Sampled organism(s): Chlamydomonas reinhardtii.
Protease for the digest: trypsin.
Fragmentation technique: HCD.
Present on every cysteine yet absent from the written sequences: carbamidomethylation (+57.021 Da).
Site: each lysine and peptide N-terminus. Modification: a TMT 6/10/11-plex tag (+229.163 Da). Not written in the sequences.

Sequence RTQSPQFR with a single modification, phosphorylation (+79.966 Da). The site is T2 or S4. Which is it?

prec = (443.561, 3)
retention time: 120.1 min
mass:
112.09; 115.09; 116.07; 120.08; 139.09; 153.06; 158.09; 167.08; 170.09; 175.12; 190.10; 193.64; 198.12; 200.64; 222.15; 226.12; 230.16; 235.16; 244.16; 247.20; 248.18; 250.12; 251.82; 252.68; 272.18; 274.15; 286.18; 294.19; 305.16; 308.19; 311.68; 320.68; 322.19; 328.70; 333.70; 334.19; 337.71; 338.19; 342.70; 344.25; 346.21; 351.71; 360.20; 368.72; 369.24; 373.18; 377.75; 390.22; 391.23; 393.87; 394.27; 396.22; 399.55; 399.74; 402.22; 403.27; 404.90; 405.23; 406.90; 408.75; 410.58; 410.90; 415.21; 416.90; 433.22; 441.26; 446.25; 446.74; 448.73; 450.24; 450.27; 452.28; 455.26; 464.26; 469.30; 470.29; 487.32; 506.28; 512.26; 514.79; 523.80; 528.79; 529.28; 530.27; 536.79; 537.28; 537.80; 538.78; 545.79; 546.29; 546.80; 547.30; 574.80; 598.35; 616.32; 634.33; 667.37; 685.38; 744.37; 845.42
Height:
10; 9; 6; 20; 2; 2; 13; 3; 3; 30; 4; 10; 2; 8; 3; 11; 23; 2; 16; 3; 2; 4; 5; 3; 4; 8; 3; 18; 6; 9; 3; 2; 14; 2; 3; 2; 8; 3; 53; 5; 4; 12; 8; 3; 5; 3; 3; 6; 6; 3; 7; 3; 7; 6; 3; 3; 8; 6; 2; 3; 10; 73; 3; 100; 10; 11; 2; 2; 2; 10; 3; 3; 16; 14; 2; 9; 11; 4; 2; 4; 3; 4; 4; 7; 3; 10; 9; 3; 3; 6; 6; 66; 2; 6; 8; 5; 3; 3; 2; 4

Modification at S4 explains b2++ at 244.16, b3++ at 308.19 and b2 at 487.32; modification at T2 does not. Modified at S4: RTQS[Phospho]PQFR.

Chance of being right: 99%
Explained peaks:
410.90: precursor-H3PO4+++
547.30: y4
342.70: b4-H3PO4++
175.12: y1
120.08: F immonium
244.16: b2++
455.26: b6-H3PO4++
322.19: y2
158.09: y1-NH3
487.32: b2
226.12: PQ internal
450.24: y3
433.22: y3-NH3
112.09: R-NH3 immonium
193.64: b1++
470.29: b2-NH3
308.19: b3++
616.32: y5-H3PO4
274.15: y4++
530.27: y4-NH3
305.16: y2-NH3
391.23: b5-H3PO4++
598.35: b3-NH3
845.42: y7-H3PO4
529.28: y4-H2O
528.79: b7-H3PO4++
373.18: PQF internal
469.30: b2-H2O
235.16: b2-H2O++
744.37: y6-H3PO4
198.12: PQ-CO internal